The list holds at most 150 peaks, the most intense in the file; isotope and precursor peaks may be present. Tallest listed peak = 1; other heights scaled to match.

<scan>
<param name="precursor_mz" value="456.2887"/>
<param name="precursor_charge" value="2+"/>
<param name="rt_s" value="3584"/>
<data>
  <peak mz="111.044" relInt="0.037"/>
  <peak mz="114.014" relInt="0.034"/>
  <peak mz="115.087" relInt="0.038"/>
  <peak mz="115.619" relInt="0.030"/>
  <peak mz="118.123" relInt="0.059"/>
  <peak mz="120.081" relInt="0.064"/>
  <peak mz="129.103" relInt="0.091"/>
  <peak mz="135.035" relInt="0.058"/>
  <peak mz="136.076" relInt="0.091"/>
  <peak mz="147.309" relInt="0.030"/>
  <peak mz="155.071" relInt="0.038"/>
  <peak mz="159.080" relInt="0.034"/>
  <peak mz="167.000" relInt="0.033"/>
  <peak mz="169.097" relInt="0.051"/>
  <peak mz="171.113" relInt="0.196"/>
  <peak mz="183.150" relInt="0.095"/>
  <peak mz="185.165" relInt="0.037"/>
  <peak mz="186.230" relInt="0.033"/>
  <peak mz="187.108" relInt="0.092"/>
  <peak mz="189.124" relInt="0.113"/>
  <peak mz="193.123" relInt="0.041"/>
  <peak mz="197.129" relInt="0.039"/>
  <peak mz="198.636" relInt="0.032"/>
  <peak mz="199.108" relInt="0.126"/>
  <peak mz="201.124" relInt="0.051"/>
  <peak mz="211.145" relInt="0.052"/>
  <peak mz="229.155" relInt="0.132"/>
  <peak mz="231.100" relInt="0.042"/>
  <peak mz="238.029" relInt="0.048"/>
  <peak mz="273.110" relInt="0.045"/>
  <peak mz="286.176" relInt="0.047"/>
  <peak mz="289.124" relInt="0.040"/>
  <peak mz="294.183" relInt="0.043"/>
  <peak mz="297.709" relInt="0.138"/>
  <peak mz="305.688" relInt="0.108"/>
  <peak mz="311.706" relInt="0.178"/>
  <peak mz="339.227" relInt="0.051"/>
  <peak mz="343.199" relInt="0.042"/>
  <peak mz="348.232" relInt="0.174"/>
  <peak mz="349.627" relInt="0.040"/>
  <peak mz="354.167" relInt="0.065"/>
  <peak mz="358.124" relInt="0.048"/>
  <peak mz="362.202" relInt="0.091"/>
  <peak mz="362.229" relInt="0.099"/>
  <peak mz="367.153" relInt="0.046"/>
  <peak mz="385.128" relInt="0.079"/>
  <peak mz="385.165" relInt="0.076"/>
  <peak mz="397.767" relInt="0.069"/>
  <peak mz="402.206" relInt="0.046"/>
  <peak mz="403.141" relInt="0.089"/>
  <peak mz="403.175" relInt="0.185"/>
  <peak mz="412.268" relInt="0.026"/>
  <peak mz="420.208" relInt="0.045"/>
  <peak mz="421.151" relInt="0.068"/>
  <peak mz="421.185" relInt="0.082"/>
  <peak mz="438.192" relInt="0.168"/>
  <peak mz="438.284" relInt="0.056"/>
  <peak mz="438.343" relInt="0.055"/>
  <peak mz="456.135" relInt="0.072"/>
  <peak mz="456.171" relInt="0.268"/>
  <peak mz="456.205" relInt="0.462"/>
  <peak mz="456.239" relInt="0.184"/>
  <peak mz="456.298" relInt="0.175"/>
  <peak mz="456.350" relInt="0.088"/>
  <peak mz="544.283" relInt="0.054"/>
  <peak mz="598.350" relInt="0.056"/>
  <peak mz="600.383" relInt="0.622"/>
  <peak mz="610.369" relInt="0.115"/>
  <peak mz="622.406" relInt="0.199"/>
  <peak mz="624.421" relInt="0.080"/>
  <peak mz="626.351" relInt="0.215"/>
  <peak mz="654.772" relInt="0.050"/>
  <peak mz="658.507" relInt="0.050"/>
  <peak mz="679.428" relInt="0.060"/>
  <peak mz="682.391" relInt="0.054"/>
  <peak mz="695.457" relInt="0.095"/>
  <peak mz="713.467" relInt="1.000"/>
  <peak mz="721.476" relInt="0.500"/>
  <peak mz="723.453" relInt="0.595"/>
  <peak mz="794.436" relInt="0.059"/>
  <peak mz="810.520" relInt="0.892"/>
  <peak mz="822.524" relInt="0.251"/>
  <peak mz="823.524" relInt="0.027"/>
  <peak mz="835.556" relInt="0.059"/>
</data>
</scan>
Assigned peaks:
m/z 713.467: y7
m/z 810.520: y8
m/z 600.383: y6
m/z 723.453: b7
m/z 822.524: b8
m/z 622.406: internal-PLARAL
m/z 171.113: a2
m/z 199.108: b2
m/z 610.369: b6
m/z 189.124: y2
m/z 305.688: b6^2+
m/z 362.229: b7^2+
m/z 695.457: a7
m/z 183.150: internal-PL-CO
m/z 438.284: internal-PLAR
m/z 211.145: internal-PL
m/z 294.183: b3-H2O
m/z 823.524: b8 isotope
m/z 412.268: internal-LARA
Interpretation: TPLARALVA, 99%
Chemical formula: C41H74N12O11 | Monoisotopic mass: 910.5600 Da | Precursor error: +3.1 ppm | Bond coverage: 6 of 8 | Protein match: Glutathione hydrolase 6 (GGT6, Q6P531) | Taxon: Homo sapiens | Order taken from the database: A4-A6

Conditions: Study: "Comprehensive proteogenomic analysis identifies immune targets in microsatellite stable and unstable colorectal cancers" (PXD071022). The sample was prepared from Homo sapiens. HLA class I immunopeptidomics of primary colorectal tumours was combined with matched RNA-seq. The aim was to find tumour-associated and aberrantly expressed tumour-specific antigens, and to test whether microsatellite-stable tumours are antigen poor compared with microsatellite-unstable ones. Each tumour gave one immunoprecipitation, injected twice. Frozen tumour tissue was homogenised and lysed in CHAPS. MHC I complexes were immunoprecipitated with W6/32, eluted with acid and peptides desalted on C18 stage tips. Runs used a nanoLC Aurora 25 cm C18 column with a 106 min gradient on an Orbitrap Ascend in DDA mode. Conditions of this sample: material: primary tumor tissue (large intestine); clinical group: mucinous adenocarcinoma; extract: HLA class I peptides (W6/32 immunoprecipitation). No enzymatic digestion preceded the measurement of these peptides. For these measurements the instrument was Orbitrap Ascend.